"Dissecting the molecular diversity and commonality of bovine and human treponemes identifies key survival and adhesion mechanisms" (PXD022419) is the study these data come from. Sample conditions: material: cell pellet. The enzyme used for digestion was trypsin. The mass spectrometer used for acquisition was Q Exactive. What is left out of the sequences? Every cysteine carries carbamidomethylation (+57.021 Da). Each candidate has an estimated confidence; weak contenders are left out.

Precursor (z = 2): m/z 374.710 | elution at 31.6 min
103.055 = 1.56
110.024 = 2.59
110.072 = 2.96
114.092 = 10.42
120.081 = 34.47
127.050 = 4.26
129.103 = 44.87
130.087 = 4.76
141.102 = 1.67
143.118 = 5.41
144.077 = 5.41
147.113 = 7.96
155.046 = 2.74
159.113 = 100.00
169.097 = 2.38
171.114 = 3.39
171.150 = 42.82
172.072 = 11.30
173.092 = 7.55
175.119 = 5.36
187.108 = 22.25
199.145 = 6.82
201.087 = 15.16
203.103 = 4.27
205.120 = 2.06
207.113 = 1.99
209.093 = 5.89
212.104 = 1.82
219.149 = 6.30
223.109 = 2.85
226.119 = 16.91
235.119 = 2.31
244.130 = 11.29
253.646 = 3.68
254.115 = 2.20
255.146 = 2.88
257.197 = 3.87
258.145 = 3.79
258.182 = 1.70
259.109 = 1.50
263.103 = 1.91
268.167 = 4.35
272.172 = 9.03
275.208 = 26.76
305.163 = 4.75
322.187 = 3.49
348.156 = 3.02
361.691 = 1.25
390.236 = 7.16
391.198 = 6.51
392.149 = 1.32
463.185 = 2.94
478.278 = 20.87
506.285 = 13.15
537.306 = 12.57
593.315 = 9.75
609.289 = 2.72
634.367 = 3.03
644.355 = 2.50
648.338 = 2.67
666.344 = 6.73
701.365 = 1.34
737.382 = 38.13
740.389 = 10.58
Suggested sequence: NGVGVFR (0.99)
PTMs: none; Elemental formula: C33H53N11O9; Intensity explained: 15%; Order taken from the database: G4-V5
Assignments: 120.081 [immonium F], 144.077 [a2], 155.046 [b2-NH3], 172.072 [b2], 175.119 [y1], 254.115 [b3-NH3], 305.163 [y2-NH3], 322.187 [y2], 478.278 [y4], 634.367 [y6]
Likely also present: VVSVAEFDKK, 3+, precursor 374.55. Ions: 147.113 [y1], 199.145 [b2], 275.208 [y2], 390.236 [y3], 537.306 [y4], 666.344 [y5], 737.382 [y6]